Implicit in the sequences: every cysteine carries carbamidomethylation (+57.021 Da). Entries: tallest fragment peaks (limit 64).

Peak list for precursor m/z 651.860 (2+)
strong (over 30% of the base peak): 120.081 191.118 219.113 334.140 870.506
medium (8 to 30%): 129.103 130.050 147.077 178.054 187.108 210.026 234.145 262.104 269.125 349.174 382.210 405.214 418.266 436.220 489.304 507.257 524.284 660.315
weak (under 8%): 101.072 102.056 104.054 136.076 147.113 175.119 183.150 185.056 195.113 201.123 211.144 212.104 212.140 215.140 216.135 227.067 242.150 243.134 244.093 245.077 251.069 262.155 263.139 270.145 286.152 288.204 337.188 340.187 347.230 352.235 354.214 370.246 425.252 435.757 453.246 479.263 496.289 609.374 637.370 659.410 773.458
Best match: FADVPNGLAAISK
Match probability: 0.70
Lower-ranked matches: FADVPNGLAALSK [0.25]
I/L variants: identical fragment masses.
Fragment annotation, taking the likeliest candidate: 334.140 -> b3, 120.081 -> F immonium, 219.113 -> b2, 870.506 -> y9, 191.118 -> a2, 524.284 -> int. PNGLAA, 129.103 -> y1-H2O, 234.145 -> y2, 489.304 -> y5, 269.125 -> int. PNG, 418.266 -> y4, 382.210 -> int. PNGL, 453.246 -> int. PNGLA, 212.104 -> int. PN, 147.113 -> y1, 773.458 -> y8, 435.757 -> y9++, 659.410 -> y7, 201.123 -> int. IS, 216.135 -> y2-H2O, 242.150 -> int. GLA, 347.230 -> y3

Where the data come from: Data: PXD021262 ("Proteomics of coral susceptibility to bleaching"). Sample conditions: organism: Montipora capitata; material: coral tissue and skeletal matrix. enzyme=trypsin. Acquired on Q Exactive with HCD.